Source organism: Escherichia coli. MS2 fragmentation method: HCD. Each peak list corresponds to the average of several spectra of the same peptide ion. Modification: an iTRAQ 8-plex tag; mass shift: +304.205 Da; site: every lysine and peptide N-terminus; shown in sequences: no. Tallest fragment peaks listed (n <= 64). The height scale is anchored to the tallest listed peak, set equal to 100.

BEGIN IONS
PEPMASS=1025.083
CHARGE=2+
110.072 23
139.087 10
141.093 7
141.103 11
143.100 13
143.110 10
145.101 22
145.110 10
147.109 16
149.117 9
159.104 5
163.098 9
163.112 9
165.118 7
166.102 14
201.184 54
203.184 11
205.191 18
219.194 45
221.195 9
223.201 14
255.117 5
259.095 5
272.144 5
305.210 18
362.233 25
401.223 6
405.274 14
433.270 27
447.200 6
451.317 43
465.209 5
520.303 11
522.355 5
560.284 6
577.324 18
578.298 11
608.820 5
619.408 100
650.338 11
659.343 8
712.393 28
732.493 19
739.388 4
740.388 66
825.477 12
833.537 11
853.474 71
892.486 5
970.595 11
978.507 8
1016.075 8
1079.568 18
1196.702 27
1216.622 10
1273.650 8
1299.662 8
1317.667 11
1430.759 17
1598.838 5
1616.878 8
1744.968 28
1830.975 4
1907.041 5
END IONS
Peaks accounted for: y1 +K at 451.317, y2 +A at 522.355, y3 +P at 619.408, y4 +L at 732.493, y5 +T at 833.537, y6 +H at 970.595, y8 +PE at 1196.702, y12 at 1616.878, b1 +G at 362.233, b2 +A at 433.270, b3 +S at 520.303, b4 +G at 577.324, b5 +Y at 740.388, b6 +L at 853.474, b8 +PE at 1079.568, b9 +H at 1216.622, b9 2+ at 608.820, b10 +T at 1317.667, b10 2+ at 659.343, b11 +L at 1430.759, b13 +PA at 1598.838, b10-H2O at 1299.662, b10-H2O 2+ at 650.338, a2 at 405.274, a5 at 712.393, a6 at 825.477, prec-H2O 2+ at 1016.075, internal PEHT at 465.209, internal PEHTL at 578.298, immonium H at 110.072, intact tag at 305.210
Likeliest peptide: GASGYLPEHTLPAK (0.99)
PTMs: only the fixed ones
Molecular formula: C79[13C]14H149N23[15N]2O26
Organism: Escherichia coli